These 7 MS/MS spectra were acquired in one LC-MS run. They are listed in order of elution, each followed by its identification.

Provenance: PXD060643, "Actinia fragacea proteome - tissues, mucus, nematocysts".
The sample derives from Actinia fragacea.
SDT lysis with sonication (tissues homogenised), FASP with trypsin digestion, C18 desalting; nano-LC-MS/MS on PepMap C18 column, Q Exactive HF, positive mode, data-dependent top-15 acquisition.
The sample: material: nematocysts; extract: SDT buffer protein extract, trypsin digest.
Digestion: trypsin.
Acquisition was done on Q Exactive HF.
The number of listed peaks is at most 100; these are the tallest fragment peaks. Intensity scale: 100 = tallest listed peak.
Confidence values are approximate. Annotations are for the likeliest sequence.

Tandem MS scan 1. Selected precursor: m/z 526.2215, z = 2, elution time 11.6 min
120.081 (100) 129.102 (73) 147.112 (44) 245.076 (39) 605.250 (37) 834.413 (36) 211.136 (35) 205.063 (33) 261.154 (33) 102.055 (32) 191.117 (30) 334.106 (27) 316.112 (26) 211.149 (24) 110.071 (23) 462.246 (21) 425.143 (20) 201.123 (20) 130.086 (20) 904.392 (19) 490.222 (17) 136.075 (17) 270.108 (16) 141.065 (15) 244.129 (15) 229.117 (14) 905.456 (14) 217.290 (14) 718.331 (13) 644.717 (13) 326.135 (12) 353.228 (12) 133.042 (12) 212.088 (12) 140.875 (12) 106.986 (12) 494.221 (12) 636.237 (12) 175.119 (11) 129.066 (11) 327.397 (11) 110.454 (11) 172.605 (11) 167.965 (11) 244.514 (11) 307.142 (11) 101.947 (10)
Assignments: 102.06 immonium E, 129.10 y1-H2O, 130.09 y1-NH3, 141.07 b2-CH4SO, 147.11 y1, 205.06 b2, 244.13 y2-NH3, 261.15 y2, 270.11 b3-CH4SO, 334.11 b3, 490.22 y4, 494.22 precursor-CH4SO++, 605.25 y5, 718.33 y6, 904.39 y8
Suggested sequence: M(ox)GEIDNDNK
Probability: 99%
Next best: none found
PTMs: oxidation on M1; Share of listed intensity explained: 39%; Source protein: Major antigen-like (LOC116302485, A0A6P8ILG1)

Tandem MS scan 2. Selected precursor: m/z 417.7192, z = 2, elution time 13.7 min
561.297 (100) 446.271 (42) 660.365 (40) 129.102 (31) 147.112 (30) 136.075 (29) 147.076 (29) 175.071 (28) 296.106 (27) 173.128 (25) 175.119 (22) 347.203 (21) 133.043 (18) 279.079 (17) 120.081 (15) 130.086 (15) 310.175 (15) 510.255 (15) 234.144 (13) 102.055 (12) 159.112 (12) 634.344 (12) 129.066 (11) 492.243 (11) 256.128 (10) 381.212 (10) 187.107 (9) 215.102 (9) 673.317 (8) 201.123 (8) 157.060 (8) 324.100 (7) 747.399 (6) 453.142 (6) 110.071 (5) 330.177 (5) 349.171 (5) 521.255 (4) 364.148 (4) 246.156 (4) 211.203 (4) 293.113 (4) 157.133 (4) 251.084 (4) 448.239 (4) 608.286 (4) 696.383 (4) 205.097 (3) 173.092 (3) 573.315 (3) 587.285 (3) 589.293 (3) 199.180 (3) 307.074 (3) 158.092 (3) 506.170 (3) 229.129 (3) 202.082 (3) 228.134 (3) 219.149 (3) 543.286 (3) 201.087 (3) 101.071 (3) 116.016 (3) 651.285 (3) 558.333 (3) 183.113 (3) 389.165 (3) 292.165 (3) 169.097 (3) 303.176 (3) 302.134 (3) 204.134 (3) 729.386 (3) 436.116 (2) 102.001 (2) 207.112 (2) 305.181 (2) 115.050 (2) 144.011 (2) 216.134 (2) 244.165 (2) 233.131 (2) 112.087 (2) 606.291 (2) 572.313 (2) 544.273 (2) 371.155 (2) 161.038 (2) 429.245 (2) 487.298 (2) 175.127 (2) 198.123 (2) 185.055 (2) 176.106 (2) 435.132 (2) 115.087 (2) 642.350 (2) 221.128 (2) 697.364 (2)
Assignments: 112.09 immonium R-NH3, 147.08 a2, 157.06 b2-H2O, 158.09 y1-NH3, 175.07 b2, 175.12 y1, 229.13 y2-NH3, 246.16 y2, 256.13 b3-H2O, 302.13 int(SVD), 330.18 y3-NH3, 347.20 y3, 371.16 b4-H2O, 389.17 b4, 429.25 y4-NH3, 446.27 y4, 543.29 y5-H2O, 544.27 y5-NH3, 561.30 y5, 642.35 y6-H2O, 660.37 y6, 729.39 y7-H2O, 747.40 y7
Suggested sequence: SSVDVTAR
Probability: 99%
Next best: none found
PTMs: none; Share of listed intensity explained: 40%; Source protein: Myoferlin-like isoform X1 (LOC116291256, A0A6P8HCV5)

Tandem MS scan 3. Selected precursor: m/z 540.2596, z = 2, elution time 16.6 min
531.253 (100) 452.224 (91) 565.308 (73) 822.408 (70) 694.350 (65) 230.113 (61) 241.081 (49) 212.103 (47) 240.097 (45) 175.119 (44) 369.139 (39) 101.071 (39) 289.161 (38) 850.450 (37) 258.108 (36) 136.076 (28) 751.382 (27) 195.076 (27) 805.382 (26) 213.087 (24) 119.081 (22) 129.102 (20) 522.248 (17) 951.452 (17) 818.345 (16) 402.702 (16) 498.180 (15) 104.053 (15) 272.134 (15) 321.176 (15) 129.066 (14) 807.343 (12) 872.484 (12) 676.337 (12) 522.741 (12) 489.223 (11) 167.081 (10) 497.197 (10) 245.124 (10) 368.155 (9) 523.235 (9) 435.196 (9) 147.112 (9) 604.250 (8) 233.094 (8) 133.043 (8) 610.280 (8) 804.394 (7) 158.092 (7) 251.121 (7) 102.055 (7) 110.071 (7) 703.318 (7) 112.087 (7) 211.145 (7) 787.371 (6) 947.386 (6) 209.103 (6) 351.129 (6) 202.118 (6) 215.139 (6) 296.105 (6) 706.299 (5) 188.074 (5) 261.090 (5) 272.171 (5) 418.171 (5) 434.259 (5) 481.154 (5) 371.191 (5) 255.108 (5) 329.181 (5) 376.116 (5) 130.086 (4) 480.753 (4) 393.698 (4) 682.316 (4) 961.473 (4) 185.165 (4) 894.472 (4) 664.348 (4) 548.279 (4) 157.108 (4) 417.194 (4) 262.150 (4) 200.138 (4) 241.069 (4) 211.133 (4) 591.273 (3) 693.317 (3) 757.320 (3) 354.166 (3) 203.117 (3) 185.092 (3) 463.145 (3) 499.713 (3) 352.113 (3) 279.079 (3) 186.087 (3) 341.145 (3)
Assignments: 101.07 a1, 102.06 immonium E, 112.09 immonium R-NH3, 136.08 immonium Y, 157.11 y1-H2O, 158.09 y1-NH3, 175.12 y1, 230.11 a2, 240.10 b2-H2O, 241.08 b2-NH3, 258.11 b2, 272.13 y2-NH3, 289.16 y2, 368.16 b3-H2O, 369.14 b3-NH3, 371.19 int(QEL), 402.70 y6-H2O++, 435.20 y3-NH3, 452.22 y3, 497.20 b4-H2O, 498.18 b4-NH3, 531.25 precursor-H2O++, 548.28 y4-NH3, 565.31 y4, 610.28 b5-H2O, 676.34 y5-H2O, 694.35 y5, 804.39 y6-H2O, 805.38 y6-NH3, 822.41 y6, 951.45 y7
Suggested sequence: QEQELYNR
Probability: 99%
Next best: none found
PTMs: none; Share of listed intensity explained: 61%; Source protein: Unconventional myosin-VI-like isoform X1 (LOC116306798, A0A6P8J413)

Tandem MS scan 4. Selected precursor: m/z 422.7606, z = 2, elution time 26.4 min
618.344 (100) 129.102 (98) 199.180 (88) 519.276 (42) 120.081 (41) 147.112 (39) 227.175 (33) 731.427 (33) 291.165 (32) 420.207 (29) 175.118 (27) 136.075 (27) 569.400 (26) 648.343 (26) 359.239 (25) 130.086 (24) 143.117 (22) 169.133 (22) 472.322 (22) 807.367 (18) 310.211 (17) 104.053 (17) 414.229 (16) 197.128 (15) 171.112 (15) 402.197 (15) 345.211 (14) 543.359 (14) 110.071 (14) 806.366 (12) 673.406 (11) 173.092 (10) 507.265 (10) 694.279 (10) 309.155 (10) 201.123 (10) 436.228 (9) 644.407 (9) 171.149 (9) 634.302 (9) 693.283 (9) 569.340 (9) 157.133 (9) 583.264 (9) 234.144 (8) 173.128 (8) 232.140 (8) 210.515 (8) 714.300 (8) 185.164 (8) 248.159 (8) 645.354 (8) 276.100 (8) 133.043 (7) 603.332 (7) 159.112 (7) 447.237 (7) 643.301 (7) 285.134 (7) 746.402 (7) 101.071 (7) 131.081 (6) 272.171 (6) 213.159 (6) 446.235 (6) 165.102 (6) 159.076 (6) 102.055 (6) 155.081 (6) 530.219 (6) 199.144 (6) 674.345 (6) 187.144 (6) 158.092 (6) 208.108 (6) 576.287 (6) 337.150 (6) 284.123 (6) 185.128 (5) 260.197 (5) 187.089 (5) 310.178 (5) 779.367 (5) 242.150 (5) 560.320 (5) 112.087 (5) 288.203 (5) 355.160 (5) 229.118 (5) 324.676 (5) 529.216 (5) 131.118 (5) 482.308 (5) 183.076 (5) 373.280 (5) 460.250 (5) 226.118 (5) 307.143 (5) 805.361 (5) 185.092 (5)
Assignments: 102.06 immonium E, 129.10 y1-H2O, 130.09 y1-NH3, 147.11 y1, 199.18 a2, 227.18 b2, 234.14 y2, 291.17 y3, 402.20 y4-H2O, 420.21 y4, 519.28 y5, 618.34 y6, 731.43 y7
Suggested sequence: LLVVEGSK
Probability: 99%
Next best: none found
PTMs: none; Share of listed intensity explained: 39%; Source protein: CAAX prenyl protease (LOC116302293, A0A6P8IKY4)

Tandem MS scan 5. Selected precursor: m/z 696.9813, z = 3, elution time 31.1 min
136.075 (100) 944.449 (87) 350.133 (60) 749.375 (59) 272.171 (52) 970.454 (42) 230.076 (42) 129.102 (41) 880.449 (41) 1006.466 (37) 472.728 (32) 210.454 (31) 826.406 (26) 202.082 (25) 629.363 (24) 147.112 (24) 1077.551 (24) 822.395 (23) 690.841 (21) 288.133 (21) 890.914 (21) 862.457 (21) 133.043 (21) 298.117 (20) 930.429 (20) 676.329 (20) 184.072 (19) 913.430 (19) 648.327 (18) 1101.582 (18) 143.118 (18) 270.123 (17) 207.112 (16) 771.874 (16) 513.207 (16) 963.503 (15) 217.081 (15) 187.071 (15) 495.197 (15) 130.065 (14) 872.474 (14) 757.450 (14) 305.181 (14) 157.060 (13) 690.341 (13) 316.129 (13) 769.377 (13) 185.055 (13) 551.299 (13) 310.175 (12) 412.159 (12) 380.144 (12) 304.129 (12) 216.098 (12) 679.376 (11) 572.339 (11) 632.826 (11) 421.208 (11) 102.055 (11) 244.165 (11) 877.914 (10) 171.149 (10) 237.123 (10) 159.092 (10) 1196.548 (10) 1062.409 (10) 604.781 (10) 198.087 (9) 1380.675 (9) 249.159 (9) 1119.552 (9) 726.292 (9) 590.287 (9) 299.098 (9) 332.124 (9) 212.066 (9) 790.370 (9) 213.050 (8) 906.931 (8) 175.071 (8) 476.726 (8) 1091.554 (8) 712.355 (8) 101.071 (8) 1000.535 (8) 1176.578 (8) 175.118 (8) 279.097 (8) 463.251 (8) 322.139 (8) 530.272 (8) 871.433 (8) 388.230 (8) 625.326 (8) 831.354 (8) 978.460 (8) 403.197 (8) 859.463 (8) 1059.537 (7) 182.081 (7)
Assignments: 101.07 immonium Q, 102.06 immonium E, 129.10 y1-H2O, 136.08 immonium Y, 147.11 y1, 202.08 a2, 212.07 b2-H2O, 213.05 b2-NH3, 230.08 b2, 299.10 b3-H2O, 305.18 y3, 380.14 int(TYD), 551.30 y11++, 572.34 y6, 629.36 y7, 632.83 y12++, 690.34 y13++, 690.84 y13++ isotope, 757.45 y8, 771.87 y14++, 822.40 y15++, 872.47 y9, 877.91 y16-H2O++, 930.43 y17++, 1000.54 y10, 1101.58 y11
Suggested sequence: NDSETYDYTQDKGPGLGTK
Probability: 99%
Next best: none found
PTMs: none; Share of listed intensity explained: 30%; Source protein: Heterogeneous nuclear ribonucleoprotein L-like (LOC116303810, A0A6P8IQT7)

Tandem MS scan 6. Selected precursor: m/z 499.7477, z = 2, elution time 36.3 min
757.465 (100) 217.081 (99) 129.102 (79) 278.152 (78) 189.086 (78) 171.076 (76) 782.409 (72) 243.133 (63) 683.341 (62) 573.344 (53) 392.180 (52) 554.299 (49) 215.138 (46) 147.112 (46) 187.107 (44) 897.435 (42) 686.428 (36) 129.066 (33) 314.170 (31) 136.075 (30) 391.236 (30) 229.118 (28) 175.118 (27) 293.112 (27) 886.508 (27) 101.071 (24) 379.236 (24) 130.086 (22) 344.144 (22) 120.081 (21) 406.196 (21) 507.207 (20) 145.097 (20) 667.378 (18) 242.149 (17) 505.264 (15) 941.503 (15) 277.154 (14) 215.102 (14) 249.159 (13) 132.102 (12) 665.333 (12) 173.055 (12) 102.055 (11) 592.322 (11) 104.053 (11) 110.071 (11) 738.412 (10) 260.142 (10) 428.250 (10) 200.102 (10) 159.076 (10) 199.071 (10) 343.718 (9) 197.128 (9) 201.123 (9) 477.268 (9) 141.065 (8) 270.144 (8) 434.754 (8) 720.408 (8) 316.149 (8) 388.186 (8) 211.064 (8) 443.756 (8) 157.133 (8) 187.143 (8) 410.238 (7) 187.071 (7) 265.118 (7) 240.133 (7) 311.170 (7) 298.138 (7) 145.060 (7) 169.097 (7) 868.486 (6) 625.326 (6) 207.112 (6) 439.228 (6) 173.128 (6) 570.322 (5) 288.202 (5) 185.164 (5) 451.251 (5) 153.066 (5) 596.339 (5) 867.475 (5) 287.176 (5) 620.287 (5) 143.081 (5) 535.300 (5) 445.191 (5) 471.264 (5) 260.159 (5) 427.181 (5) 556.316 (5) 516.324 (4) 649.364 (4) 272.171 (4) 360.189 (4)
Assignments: 102.06 immonium E, 104.05 immonium M, 129.10 y1-H2O, 130.09 y1-NH3, 136.08 immonium Y, 147.11 y1, 189.09 a2, 199.07 b2-H2O, 217.08 b2, 260.14 y2-H2O, 278.15 y2, 298.14 b3-H2O, 316.15 b3, 344.14 int(DVE), 388.19 int(EYI-H2O), 391.24 y3, 392.18 int(VEY), 406.20 int(EYI), 427.18 b4-H2O, 445.19 b4, 505.26 int(VEYI), 507.21 int(DVEY), 554.30 y4, 665.33 y5-H2O, 683.34 y5, 782.41 y6, 897.44 y7
Suggested sequence: TDVEYIMK
Probability: 99%
Next best: none found
PTMs: none; Share of listed intensity explained: 45%
Probable co-eluting peptide: ADNAEEFKGFVNR/3 at m/z 499.58, with 175.12 y1, 187.07 b2, 535.30 y4, 592.32 y5, 720.41 y6, 867.48 y7

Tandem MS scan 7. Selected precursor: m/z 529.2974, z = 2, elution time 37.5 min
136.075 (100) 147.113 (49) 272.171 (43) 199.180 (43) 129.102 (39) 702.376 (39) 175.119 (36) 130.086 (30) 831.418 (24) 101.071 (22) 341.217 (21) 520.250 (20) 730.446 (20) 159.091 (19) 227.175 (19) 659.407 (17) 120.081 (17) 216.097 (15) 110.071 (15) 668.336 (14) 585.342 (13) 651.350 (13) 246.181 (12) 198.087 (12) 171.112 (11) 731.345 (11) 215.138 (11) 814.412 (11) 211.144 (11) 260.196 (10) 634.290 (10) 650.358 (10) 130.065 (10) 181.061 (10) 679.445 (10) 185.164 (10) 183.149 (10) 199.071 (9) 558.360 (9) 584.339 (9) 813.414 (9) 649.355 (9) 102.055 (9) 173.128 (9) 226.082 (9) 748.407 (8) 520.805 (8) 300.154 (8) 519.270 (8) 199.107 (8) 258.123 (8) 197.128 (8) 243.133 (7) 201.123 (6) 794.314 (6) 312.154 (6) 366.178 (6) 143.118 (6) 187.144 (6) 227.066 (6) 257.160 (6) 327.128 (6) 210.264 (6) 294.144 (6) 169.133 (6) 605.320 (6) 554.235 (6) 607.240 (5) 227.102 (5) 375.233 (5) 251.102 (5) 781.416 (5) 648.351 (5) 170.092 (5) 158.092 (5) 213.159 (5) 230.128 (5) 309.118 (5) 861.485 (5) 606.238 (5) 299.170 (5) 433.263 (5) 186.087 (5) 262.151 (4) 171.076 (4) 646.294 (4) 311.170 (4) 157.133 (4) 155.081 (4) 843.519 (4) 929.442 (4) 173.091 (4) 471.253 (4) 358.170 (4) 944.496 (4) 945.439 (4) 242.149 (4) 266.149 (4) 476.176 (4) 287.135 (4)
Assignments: 102.06 immonium E, 158.09 y1-NH3, 175.12 y1, 199.18 a2, 227.18 b2, 262.15 y2, 375.23 y3, 605.32 y5, 702.38 y6, 813.41 y7-H2O, 831.42 y7, 944.50 y8
Suggested sequence: LIEPTELSR
Probability: 99%
Next best: none found
PTMs: none; Share of listed intensity explained: 18%; Source protein: Wiskott-Aldrich syndrome protein family member (LOC116304477, A0A6P8ISC4)